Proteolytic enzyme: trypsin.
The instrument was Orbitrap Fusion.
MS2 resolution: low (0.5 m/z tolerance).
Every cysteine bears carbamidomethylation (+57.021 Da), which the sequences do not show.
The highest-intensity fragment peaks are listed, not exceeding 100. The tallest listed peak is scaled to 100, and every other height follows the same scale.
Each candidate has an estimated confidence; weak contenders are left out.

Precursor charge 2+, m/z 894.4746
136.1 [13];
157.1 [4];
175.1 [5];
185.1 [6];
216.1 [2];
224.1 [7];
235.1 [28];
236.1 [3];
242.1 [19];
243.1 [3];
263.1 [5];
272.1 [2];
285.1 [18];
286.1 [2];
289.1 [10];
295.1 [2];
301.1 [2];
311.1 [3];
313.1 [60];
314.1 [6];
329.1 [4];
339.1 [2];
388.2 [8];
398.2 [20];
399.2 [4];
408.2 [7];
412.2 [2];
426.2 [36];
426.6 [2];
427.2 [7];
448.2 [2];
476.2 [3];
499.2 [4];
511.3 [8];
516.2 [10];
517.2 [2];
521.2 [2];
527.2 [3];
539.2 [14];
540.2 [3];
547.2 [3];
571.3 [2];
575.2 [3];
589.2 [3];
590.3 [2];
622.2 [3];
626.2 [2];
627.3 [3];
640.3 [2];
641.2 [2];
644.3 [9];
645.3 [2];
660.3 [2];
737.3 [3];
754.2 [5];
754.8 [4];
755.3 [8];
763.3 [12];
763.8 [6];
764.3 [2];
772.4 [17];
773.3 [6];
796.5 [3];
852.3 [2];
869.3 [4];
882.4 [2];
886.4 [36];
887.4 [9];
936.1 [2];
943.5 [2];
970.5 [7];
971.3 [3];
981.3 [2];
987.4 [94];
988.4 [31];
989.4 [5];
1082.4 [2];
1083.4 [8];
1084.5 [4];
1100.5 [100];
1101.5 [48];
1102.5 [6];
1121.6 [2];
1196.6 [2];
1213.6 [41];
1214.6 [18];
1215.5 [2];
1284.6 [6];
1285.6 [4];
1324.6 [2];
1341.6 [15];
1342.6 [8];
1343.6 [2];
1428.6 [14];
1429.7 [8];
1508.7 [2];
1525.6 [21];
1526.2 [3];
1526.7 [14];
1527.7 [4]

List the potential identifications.
  YVPSGAIITNQQQVNR [99%]

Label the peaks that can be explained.
175.1  y1
289.1  y2
388.2  y3
516.2  y4
644.3  y5
772.4  y6
886.4  y7
987.4  y8
1100.5  y9
1213.6  y10
1284.6  y11
1341.6  y12
1428.6  y13
1525.6  y14
763.3  y14 2+
263.1  b2
575.2  b6
157.1  y1-H2O
272.1  y2-NH3
499.2  y4-NH3
626.2  y5-H2O
627.3  y5-NH3
755.3  y6-NH3
869.3  y7-NH3
970.5  y8-NH3
1082.4  y9-H2O
1083.4  y9-NH3
1196.6  y10-NH3
1508.7  y14-NH3
235.1  a2
476.2  a5
547.2  a6
660.3  a7
517.2  y4 iso1
645.3  y5 iso1
887.4  y7 iso1
971.3  y8-NH3 iso1
988.4  y8 iso1
1084.5  y9-NH3 iso1
1101.5  y9 iso1
1214.6  y10 iso1
1285.6  y11 iso1
1342.6  y12 iso1
1429.7  y13 iso1

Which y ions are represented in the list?
y1, y2, y3, y4, y5, y6, y7, y8, y9, y10, y11, y12, y13 and y14.

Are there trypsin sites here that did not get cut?
There are none.